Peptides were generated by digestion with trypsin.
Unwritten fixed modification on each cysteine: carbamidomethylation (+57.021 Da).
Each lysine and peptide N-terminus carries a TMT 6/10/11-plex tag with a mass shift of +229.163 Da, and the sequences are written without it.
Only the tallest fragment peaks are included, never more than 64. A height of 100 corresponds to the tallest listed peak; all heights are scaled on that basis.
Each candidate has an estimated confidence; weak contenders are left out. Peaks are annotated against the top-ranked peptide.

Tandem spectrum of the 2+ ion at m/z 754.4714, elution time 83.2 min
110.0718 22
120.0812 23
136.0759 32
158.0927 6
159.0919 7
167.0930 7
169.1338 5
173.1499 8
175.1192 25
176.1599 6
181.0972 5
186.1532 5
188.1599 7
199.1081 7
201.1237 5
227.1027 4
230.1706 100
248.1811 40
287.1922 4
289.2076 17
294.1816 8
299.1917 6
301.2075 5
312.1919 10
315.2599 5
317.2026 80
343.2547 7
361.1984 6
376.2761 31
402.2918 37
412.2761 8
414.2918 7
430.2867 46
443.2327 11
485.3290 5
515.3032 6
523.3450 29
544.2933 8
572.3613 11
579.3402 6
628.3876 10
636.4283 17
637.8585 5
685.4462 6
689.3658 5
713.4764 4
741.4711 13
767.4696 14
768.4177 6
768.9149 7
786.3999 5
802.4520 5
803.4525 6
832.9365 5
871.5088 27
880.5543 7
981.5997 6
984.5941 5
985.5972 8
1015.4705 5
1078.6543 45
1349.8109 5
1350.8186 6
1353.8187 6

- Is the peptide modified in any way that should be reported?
  No, there is none to report.

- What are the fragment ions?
  y1 +K = 376.2761, y2 +F = 523.3450, y3 +I = 636.4283, y4 +M = 767.4696, y5 +L = 880.5543, y6 +T = 981.5997, y7 +P = 1078.6543, b1 +S = 317.2026, b2 +I = 430.2867, b4 +PT = 628.3876, b5 +L = 741.4711, b7 +MI = 985.5972, b2-H2O = 412.2761, a1 = 289.2076, a2 = 402.2918, a5 = 713.4764, PT-H2O internal = 181.0972, PT internal = 199.1081, IPT-H2O internal = 294.1816, IPT internal = 312.1919, PTLM internal = 443.2327, immonium F = 120.0812, tag ion = 230.1706

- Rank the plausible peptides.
  SIPTLMIFK
Certainty: firm
Lower-ranked matches: none found

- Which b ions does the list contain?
  b1, b2, b4, b5 and b7.

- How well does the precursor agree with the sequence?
  Calculation gives m/z 754.4698, hence an error of +2.2 ppm.